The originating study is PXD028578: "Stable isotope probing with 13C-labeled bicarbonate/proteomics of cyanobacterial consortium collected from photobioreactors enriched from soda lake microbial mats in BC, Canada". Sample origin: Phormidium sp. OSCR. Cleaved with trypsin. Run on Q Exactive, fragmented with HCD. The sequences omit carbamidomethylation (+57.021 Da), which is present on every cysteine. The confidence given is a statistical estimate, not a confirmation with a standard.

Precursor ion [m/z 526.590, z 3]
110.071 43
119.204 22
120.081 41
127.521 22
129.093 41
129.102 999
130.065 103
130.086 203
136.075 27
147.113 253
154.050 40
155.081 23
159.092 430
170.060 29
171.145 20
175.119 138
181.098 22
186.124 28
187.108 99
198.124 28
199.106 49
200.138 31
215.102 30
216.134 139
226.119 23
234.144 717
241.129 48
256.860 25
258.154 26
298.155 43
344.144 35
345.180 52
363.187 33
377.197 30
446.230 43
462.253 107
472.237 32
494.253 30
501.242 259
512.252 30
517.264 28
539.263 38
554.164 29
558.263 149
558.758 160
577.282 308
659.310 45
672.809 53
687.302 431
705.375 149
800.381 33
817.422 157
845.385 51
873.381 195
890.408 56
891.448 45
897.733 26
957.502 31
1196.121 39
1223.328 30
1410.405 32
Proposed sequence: unassigned
Observed mass: 1576.748 Da